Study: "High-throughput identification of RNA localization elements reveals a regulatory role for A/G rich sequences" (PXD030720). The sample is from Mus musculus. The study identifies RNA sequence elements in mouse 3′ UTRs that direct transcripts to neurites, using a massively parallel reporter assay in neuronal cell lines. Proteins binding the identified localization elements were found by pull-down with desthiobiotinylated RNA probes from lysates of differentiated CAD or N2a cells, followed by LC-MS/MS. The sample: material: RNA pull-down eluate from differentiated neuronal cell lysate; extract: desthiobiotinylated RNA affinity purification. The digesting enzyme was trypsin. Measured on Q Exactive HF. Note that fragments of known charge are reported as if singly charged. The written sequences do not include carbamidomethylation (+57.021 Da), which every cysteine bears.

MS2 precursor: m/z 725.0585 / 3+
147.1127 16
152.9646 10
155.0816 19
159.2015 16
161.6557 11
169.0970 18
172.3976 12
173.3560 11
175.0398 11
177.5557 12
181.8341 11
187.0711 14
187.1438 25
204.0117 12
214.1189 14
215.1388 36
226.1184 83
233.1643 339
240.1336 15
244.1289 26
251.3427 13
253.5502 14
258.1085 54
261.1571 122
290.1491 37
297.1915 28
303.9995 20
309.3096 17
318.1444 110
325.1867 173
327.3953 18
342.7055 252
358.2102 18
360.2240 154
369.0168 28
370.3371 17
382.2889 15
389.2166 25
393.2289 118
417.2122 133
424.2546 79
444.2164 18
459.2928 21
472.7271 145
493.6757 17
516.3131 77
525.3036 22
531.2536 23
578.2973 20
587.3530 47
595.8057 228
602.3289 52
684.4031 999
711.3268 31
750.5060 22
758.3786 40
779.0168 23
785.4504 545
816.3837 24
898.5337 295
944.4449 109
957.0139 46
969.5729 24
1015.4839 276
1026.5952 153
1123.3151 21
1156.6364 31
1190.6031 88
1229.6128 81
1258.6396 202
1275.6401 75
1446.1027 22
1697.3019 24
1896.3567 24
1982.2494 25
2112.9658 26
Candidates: {"FLPGYVGGVQEGAITPAGVVNK": "confident, 99%"}
Monoisotopic mass: 2172.1579 Da
Mass error: -1.9 ppm
Cleavages seen: 13 of 21
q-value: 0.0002
From protein: 7-dehydrocholesterol reductase (Dhcr7, O88455)
Residues: 117-138
Assigned peaks: 147.1127 y(1); 155.0816 PG internal; 169.0970 PA internal; 187.0711 EG internal; 187.1438 IT-CO internal; 214.1189 VN internal; 215.1388 IT internal; 226.1184 PAG internal; 233.1643 a(2); 244.1289 y(2)-NH3; 258.1085 QE internal; 261.1571 b(2); 318.1444 PGY internal; 325.1867 PAGV internal; 342.7055 y(7)++; 358.2102 b(3); 360.2240 y(3); 393.2289 y(8)++; 417.2122 PGYV internal; 424.2546 PAGVV internal; 459.2928 y(4); 516.3131 y(5); 531.2536 PGYVGG internal; 578.2973 b(5); 587.3530 y(6); 684.4031 y(7); 785.4504 y(8); 898.5337 y(9); 957.0139 y(20)++; 969.5729 y(10); 1026.5952 y(11); 1275.6401 b(13)